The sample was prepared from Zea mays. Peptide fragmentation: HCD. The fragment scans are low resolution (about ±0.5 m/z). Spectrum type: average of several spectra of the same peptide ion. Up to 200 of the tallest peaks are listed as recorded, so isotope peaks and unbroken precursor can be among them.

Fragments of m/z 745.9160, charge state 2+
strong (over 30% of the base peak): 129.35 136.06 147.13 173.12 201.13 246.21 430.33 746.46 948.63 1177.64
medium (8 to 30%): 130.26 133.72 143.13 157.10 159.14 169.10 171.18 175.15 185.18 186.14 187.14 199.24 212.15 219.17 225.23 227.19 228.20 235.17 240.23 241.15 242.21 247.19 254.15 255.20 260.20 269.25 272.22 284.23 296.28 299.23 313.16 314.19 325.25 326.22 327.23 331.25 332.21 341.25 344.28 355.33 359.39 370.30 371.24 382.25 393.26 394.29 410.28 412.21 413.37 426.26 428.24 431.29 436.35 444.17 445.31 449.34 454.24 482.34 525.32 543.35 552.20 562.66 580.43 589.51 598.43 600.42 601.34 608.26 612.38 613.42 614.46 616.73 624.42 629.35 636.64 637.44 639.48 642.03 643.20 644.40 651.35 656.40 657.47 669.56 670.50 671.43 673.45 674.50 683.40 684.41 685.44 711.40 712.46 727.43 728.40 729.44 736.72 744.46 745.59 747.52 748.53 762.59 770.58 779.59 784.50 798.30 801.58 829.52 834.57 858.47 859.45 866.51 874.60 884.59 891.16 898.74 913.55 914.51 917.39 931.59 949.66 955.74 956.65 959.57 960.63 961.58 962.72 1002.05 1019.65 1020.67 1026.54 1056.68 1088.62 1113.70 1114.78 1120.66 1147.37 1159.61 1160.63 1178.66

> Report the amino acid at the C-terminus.
Lysine, symbol K.

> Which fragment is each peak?
| m/z | ion |
|---|---|
| 173.12 | a2+ |
| 201.13 | b2+ |
| 1177.64 | y12+ |
| 147.13 | y1+ |
| 246.21 | y2+ |
| 430.33 | y4+ |
| 948.63 | y9+ |
| 834.57 | y8+ |
| 1019.65 | y10+ |
| 1178.66 | y12+ isotope |
| 600.42 | y6+ |
| 727.43 | b8-NH3+ |
| 1120.66 | y11+ |
| 543.35 | b6+ or y5+ |
| 949.66 | y9+ isotope |
| 314.19 | b3+ |
| 728.40 | b8-NH3+ isotope |
| 454.24 | b5-H2O+ |
| 371.24 | b4+ |
| 1020.67 | y10+ isotope |
| 341.25 | y3-H2O+ |
| 431.29 | y4+ isotope |
| 525.32 | b6-H2O+ |

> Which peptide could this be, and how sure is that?
#1 SIIGTANSM[+15.9949]GIAIVK, 0.99

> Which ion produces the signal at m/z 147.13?
m/z 147.13: y1+, the last residue (K), charge 1+.